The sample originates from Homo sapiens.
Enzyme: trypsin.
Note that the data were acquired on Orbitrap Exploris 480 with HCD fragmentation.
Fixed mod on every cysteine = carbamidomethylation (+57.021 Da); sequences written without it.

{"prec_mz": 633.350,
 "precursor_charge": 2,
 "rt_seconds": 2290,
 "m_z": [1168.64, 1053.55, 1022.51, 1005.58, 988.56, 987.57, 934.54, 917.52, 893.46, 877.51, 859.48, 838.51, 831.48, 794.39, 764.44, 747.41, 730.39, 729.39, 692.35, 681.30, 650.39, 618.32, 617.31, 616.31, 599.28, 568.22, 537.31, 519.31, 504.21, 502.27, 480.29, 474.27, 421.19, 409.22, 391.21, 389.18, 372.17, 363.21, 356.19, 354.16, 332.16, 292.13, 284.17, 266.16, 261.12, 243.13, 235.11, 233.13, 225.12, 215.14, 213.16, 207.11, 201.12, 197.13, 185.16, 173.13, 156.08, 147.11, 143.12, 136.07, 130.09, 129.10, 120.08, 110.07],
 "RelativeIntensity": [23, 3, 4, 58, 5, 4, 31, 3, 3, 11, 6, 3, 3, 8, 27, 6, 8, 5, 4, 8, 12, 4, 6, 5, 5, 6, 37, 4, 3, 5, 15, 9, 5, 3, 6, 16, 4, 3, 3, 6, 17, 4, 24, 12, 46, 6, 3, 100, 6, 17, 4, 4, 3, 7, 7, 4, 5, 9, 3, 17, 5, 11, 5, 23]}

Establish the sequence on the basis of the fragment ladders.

The 2+ precursor at m/z 633.350 corresponds to a neutral mass of 1264.685 Da.

y series (read from the C-terminus; start 19.018, water plus a proton):
y1 147.11: +128.09 = K
y2 284.17: +137.06 = H
y4 480.29: +196.12 = a gap that could be P + V
y5 537.31: +57.02 = G
y6 650.39: +113.08 = L/I
y7 764.44: +114.05 = N
y9 934.54: +170.10 = a gap that could be A + V, or G + L/I
y10 1005.58: +71.04 = A
y11 1168.64: +163.06 = Y
From the last y ion to the whole peptide (MH+): 97.05 = P

The b series is read from the N-terminus and starts from a proton (1.007):
b2 261.12: +260.11 = a gap that could be L/I + M(+15.99), or P + Y
b3 332.16: +71.04 = A
b4 389.18: +57.02 = G
b5 502.27: +113.09 = L/I
b6 616.31: +114.04 = N
b7 729.39: +113.08 = L/I

The steps fix PYAGLNLG[196.12 Da]HK, where a mass stands for residues that they leave open. Leu and Ile weigh the same, so both are written L.

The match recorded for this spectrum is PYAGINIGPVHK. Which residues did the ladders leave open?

196.12 = PV (calculated 196.121)
Its calculated mass is 1264.693 Da, and the precursor gives 1264.685.

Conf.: 99%
Matched peaks: 233.13 is a2, 1005.58 is y10, 261.12 is b2, 537.31 is y5, 934.54 is y9, 764.44 is y7, 284.17 is y2, 1168.64 is y11, 110.07 is H immonium, 332.16 is b3, 136.07 is Y immonium, 389.18 is b4, 480.29 is y4, 266.16 is y2-H2O, 650.39 is y6, 129.10 is y1-H2O, 474.27 is a5, 147.11 is y1, 197.13 is internal PV, 391.21 is internal GPVH, 747.41 is y7-NH3, 616.31 is b6, 729.39 is b7, 988.56 is y10-NH3, 599.28 is b6-NH3, 502.27 is b5, 130.09 is y1-NH3, 292.13 is internal YAG, 207.11 is internal YA-CO, 356.19 is internal AGIN, 235.11 is internal YA, 917.52 is y9-NH3